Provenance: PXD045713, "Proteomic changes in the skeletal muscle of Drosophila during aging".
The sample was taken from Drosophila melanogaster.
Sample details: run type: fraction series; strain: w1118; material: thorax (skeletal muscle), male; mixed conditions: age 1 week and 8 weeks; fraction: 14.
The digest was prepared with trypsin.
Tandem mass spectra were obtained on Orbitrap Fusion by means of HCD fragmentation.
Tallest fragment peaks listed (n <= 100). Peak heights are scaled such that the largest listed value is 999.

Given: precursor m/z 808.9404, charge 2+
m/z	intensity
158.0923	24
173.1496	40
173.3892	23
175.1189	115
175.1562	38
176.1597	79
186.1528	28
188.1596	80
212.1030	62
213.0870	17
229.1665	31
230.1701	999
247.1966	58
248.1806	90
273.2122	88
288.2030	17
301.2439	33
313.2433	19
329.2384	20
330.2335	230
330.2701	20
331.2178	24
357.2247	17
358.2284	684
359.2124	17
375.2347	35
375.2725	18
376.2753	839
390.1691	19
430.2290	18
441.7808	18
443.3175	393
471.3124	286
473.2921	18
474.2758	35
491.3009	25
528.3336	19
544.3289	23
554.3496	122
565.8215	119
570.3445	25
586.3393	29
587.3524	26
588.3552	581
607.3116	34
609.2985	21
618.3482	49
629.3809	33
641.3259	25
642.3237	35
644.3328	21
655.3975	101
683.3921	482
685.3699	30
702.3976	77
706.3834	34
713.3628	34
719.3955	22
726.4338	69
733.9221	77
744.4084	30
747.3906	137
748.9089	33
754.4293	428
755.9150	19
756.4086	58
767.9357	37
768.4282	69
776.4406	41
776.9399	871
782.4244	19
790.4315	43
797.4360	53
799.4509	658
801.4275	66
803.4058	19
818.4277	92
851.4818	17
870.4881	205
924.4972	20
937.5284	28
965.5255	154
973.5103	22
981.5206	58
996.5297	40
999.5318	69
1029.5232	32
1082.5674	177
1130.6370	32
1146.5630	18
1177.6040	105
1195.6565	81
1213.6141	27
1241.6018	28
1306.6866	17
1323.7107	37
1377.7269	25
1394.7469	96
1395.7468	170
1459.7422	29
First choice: (+229.16)-QIM(+15.99)EAPNPDK(+229.16)
Conf.: 0.99
Other candidates: none in contention
PTMs: a TMT 6/10/11-plex tag on the N-terminus, oxidation on M3 and a TMT 6/10/11-plex tag on K10 | Precursor error: +1.1 ppm | Intensity explained: 76% | Backbone bonds with an ion: 9 of 9 | Taxon: Drosophila melanogaster
Interpreted peaks:
int(PN)	212.1030
int(PD)	213.0870
intact tag	230.1701
a1+	330.2335
b1+	358.2284
y1+	376.2753
int(IM(+15.99)E)	390.1691
a2+	443.3175
b2+	471.3124
y2-H2O+	473.2921
y2-NH3+	474.2758
y2+	491.3009
b3-CH4SO+	554.3496
y3-H2O+	570.3445
y3+	588.3552
b3+	618.3482
b4-CH4SO+	683.3921
y4-NH3+	685.3699
y4+	702.3976
a4+	719.3955
b4+	747.3906
b5-CH4SO+	754.4293
parent-CH4SO++	776.9399
y5-NH3+	782.4244
a5+	790.4315
y5+	799.4509
b5+	818.4277
b6-CH4SO+	851.4818
y6+	870.4881
b7-CH4SO+	965.5255
y7-H2O+	981.5206
y7+	999.5318
b7+	1029.5232
y8-CH4SO+	1082.5674
y8+	1146.5630
b9-CH4SO+	1177.6040
y9-CH4SO+	1195.6565
a9+	1213.6141
b9+	1241.6018